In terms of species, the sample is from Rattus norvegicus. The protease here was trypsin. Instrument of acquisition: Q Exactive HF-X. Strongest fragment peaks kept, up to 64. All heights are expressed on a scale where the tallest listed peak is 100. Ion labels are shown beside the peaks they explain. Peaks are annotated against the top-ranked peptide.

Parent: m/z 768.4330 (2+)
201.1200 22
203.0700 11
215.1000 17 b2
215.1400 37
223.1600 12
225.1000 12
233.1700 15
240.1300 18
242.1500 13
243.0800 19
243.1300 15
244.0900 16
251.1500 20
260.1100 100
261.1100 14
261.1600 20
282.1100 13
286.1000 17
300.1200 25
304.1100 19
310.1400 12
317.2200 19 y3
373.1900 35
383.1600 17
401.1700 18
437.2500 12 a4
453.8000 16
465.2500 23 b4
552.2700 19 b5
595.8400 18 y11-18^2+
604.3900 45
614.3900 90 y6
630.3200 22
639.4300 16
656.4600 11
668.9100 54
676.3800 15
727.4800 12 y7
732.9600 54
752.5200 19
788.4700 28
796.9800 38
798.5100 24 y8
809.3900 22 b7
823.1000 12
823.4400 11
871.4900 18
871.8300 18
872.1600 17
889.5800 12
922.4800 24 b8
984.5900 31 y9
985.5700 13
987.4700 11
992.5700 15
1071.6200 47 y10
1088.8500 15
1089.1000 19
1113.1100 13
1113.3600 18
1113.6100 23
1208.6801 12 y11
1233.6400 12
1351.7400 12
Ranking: {"DVLHSWAIPSLGLK": "99%"}
Elemental formula: C72H114N18O19
Error: +0.4 ppm
Share of listed intensity explained: 26%
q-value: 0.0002
Source protein: Cytochrome c oxidase subunit 2 (Mt-co2, Q5UAJ6)
Protein positions: 158-171